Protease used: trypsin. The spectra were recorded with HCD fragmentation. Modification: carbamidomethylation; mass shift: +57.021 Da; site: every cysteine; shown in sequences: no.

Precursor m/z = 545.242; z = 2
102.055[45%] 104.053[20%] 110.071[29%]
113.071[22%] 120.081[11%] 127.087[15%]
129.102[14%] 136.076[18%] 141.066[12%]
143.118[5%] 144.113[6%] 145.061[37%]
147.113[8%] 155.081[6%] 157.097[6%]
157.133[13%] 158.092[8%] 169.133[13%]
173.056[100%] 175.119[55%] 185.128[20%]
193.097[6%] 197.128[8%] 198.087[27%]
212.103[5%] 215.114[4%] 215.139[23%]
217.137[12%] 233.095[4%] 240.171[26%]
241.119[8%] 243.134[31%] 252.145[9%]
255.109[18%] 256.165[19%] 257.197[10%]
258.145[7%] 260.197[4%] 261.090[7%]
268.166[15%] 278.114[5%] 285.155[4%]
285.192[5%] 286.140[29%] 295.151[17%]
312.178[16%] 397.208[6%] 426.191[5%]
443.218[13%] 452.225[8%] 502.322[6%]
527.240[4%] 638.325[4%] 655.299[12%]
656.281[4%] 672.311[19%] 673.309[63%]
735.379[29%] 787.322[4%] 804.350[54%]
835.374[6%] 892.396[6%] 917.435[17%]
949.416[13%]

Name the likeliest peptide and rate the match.
(carb)-ELMETMHR
Certainty: 99%

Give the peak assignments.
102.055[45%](imm(E)) 104.053[20%](imm(M)) 110.071[29%](imm(H))
113.071[22%](?) 120.081[11%](?) 127.087[15%](?)
129.102[14%](?) 136.076[18%](?) 141.066[12%](?)
143.118[5%](?) 144.113[6%](?) 145.061[37%](a1)
147.113[8%](?) 155.081[6%](?) 157.097[6%](?)
157.133[13%](?) 158.092[8%](y1-NH3) 169.133[13%](?)
173.056[100%](b1) 175.119[55%](y1) 185.128[20%](?)
193.097[6%](?) 197.128[8%](?) 198.087[27%](?)
212.103[5%](?) 215.114[4%](?) 215.139[23%](?)
217.137[12%](?) 233.095[4%](internal TM) 240.171[26%](?)
241.119[8%](?) 243.134[31%](?) 252.145[9%](?)
255.109[18%](?) 256.165[19%](?) 257.197[10%](?)
258.145[7%](a2) 260.197[4%](?) 261.090[7%](internal ME)
268.166[15%](?) 278.114[5%](?) 285.155[4%](?)
285.192[5%](?) 286.140[29%](b2) 295.151[17%](y2-NH3)
312.178[16%](y2) 397.208[6%](?) 426.191[5%](y3-NH3)
443.218[13%](y3) 452.225[8%](?) 502.322[6%](?)
527.240[4%](y4-NH3) 638.325[4%](?) 655.299[12%](y5-H2O)
656.281[4%](y5-NH3) 672.311[19%](?) 673.309[63%](y5)
735.379[29%](?) 787.322[4%](y6-NH3) 804.350[54%](y6)
835.374[6%](?) 892.396[6%](?) 917.435[17%](y7)
949.416[13%](?)

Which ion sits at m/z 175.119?
The signal at m/z 175.119 is annotated y1: the last residue (R), charge 1+.

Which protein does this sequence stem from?
Vacuolar protein sorting-associated protein 28 homolog (VPS28, Q9UK41), residues 159 to 166.

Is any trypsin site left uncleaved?
Zero missed sites.

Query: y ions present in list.
y1, y2, y3, y5, y6 and y7.